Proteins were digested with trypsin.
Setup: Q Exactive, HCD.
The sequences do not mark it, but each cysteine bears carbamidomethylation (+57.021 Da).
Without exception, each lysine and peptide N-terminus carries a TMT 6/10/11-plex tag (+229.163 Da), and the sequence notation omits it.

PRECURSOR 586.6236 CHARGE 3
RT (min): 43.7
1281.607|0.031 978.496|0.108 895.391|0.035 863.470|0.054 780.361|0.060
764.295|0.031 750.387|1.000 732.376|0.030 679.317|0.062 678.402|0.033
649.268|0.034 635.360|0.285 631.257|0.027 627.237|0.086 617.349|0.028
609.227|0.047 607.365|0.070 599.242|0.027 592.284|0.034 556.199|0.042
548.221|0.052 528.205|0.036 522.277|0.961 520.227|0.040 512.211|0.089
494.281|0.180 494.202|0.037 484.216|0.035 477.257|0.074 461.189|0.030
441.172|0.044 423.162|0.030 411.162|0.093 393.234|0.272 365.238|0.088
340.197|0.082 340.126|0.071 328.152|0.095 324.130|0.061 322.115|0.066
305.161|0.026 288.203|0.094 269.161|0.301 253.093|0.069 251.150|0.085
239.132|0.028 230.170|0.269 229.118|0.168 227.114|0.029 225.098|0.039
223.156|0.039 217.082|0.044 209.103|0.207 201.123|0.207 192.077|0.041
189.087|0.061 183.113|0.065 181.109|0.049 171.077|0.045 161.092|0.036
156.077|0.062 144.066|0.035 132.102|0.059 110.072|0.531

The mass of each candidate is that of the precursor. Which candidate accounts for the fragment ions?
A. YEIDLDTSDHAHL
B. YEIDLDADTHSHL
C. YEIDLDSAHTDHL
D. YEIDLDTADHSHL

A, i.e. YEIDLDTSDHAHL. Compare the matched b and y ions: 16 for A, 10 for B, 10 for C and 11 for D.

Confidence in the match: confident, 99%
Interpreted peaks:
* 132.102 = y(1)
* 269.161 = y(2)
* 340.197 = y(3)
* 477.257 = y(4)
* 239.132 = y(4)++
* 592.284 = y(5)
* 679.317 = y(6)
* 780.361 = y(7)
* 895.391 = y(8)
* 393.234 = b(1)
* 522.277 = b(2)
* 635.360 = b(3)
* 750.387 = b(4)
* 863.470 = b(5)
* 978.496 = b(6)
* 1281.607 = b(9)
* 251.150 = y(2)-H2O
* 617.349 = b(3)-H2O
* 732.376 = b(4)-H2O
* 365.238 = a(1)
* 494.281 = a(2)
* 607.365 = a(3)
* 161.092 = TS-CO internal
* 171.077 = TS-H2O internal
* 181.109 = HA-CO internal
* 189.087 = TS internal
* 201.123 = ID-CO internal
* 209.103 = HA internal
* 217.082 = DT internal
* 225.098 = DH-CO internal
* 229.118 = ID internal
* 253.093 = DH internal
* 322.115 = SDH-H2O internal
* 324.130 = DHA internal
* 340.126 = SDH internal
* 411.162 = SDHA internal
* 441.172 = TSDH internal
* 461.189 = DHAH internal
* 110.072 = imm(H)
* 230.170 = intact tag